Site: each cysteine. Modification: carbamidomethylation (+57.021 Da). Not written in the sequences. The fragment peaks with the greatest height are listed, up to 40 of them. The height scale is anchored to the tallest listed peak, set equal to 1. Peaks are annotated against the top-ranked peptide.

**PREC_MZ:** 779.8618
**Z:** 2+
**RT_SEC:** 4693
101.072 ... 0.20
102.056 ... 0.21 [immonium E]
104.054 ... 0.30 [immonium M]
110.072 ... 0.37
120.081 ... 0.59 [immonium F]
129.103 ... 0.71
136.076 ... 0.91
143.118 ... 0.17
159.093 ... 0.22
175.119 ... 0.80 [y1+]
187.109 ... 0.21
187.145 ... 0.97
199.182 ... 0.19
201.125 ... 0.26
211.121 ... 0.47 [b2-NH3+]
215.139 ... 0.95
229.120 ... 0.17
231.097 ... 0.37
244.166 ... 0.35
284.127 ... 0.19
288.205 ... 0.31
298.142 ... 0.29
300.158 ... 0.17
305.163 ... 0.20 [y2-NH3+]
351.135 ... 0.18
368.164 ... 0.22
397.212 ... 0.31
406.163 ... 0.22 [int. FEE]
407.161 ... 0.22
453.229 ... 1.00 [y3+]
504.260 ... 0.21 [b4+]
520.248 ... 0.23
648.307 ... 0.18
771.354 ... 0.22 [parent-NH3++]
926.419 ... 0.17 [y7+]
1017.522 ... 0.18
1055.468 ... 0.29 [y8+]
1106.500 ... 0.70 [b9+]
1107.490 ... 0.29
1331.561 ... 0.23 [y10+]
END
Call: ARFEELNMDMFR - probable, 90%
Mods: none | Molecular formula: C67H103N19O20S2 | Monoisotopic mass: 1557.7068 Da | Error: +1.4 ppm | Matched intensity: 39% | Cleavages seen: 5 of 11 | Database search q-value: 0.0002 | Observed mass: 1557.709 Da

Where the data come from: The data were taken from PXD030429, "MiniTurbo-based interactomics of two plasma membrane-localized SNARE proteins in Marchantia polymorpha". The biological material was derived from Marchantia polymorpha. Enzyme used for proteolysis: trypsin. The instrument was Q Exactive, and the fragmentation method was HCD.